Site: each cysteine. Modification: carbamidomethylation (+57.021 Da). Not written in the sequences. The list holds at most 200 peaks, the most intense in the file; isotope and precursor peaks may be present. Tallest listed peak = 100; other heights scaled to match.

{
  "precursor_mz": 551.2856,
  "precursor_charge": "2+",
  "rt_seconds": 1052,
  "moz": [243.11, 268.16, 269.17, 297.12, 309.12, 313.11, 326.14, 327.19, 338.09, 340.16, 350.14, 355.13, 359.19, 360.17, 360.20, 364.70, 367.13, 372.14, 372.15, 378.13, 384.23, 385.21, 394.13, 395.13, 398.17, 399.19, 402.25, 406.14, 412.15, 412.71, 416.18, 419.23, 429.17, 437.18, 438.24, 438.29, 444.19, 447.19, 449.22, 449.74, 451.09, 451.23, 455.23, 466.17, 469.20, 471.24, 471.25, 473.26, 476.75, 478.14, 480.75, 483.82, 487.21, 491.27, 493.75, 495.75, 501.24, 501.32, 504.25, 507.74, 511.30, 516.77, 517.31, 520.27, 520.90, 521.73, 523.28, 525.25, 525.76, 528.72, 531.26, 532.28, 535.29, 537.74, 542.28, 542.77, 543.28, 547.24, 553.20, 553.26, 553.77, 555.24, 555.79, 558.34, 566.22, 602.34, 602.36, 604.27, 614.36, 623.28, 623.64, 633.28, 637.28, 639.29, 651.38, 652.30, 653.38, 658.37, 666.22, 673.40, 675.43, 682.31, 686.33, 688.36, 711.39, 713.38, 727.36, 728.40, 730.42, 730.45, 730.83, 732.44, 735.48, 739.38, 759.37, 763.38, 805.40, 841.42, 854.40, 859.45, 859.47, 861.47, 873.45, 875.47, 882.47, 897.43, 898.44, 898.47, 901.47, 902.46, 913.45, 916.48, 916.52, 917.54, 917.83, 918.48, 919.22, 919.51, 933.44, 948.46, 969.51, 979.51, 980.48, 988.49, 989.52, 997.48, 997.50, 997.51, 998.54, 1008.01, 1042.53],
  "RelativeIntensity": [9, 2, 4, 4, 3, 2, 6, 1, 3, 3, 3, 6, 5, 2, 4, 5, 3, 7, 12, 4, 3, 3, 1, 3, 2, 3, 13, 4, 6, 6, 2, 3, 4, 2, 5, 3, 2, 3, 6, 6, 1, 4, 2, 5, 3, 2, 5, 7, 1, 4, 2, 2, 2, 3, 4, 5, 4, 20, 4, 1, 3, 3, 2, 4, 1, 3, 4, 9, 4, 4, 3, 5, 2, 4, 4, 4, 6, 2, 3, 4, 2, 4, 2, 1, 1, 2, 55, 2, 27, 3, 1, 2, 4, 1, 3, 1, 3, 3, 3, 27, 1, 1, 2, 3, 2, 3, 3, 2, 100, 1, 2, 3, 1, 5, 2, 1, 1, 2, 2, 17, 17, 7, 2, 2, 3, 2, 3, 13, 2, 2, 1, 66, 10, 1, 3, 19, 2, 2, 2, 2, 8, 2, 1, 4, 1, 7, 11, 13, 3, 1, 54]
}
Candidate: NAGEGATVNIR - 0.99
Formula: C44H76N16O17; Calculated monoisotopic mass: 1100.5574 Da; Matched intensity: 42%; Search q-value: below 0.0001; Protein's organism: Caulobacter vibrioides; Precursor neutral mass: 1100.557 Da; Residues the ladder does not order: N1-A2, N9-R11
Labelled peaks:
m/z 243.11: b3
m/z 355.13: b4-NH3
m/z 372.15: b4
m/z 402.25: y3
m/z 412.15: b5-NH3
m/z 429.17: b5
m/z 449.74: y9-H2O(2+)
m/z 501.32: y4
m/z 542.28: prec-H2O(2+)
m/z 542.77: prec-NH3(2+)
m/z 602.36: y5
m/z 673.40: y6
m/z 682.31: b8-H2O
m/z 713.38: y7-NH3
m/z 730.42: y7
m/z 859.47: y8
m/z 898.47: y9-H2O
m/z 916.48: y9
m/z 969.51: y10-H2O

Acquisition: The sample was taken from Caulobacter vibrioides NA1000. The sample: strain: NA1000; medium: PYE. Proteins were cut into peptides with trypsin. Spectra were acquired on timsTOF Pro.